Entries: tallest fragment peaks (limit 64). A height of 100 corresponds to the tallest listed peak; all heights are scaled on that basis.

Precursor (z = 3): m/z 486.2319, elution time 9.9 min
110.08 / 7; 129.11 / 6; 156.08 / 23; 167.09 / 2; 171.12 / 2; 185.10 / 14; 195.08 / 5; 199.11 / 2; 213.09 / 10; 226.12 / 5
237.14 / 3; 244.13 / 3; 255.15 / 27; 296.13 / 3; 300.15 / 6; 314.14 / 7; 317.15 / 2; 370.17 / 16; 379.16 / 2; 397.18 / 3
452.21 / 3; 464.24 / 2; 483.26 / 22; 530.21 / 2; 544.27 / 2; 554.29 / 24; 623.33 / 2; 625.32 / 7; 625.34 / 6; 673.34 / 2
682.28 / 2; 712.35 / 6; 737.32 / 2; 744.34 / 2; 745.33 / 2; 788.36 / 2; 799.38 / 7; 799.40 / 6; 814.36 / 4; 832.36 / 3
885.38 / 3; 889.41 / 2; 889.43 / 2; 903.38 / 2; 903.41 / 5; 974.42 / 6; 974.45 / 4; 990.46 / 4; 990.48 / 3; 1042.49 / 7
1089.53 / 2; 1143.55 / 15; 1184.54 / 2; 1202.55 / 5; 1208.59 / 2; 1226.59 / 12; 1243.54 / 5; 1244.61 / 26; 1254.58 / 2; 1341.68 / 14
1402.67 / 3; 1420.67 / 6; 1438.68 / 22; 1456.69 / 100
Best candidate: DPTTDKSSAALDVH (99%)
Modifications: none; Calculated monoisotopic mass: 1455.6842 Da; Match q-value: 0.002; Protein match: Insulin-degrading enzyme (IDE, P14735); Taxon: Homo sapiens; Stretches of unproven order: none
Fragment assignments:
m/z 1456.69: prec
m/z 255.15: y2
m/z 1244.61: y12
m/z 554.29: y5
m/z 156.08: y1
m/z 483.26: y4
m/z 370.17: y3
m/z 1143.55: y11
m/z 185.10: a2
m/z 1341.68: y13
m/z 1226.59: y12-H2O
m/z 213.09: b2
m/z 1042.49: y10
m/z 314.14: b3
m/z 625.34: y6
m/z 799.40: y8
m/z 300.15: int PTT
m/z 712.35: y7
m/z 1202.55: b12
m/z 903.41: b9
m/z 195.08: b2-H2O
m/z 814.36: b8-H2O
m/z 974.45: b10
m/z 244.13: int DK
m/z 237.14: y2-H2O
m/z 885.38: b9-H2O
m/z 296.13: b3-H2O
m/z 397.18: b4-H2O
m/z 452.21: b9^2
m/z 832.36: b8
m/z 544.27: b11^2
m/z 745.33: b7
m/z 464.24: y9^2
m/z 530.21: b5
m/z 317.15: int SSAA
m/z 1184.54: b12-H2O
m/z 171.12: int PT-CO
m/z 199.11: int PT

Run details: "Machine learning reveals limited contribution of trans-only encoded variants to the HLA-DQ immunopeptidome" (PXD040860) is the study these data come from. The origin of the sample is Homo sapiens. Experimental condition: run type: fraction series; strain: IHW09090; material: HLA-homozygous B lymphoblastoid cells; medium: RPMI with 15% fetal bovine serum and sodium pyruvate; extract: HLA-DQ-bound peptides (SPVL3 antibody affinity eluate); fraction: RP-HPLC fraction 15. Digestion enzyme: none used. Measured on TripleTOF 5600.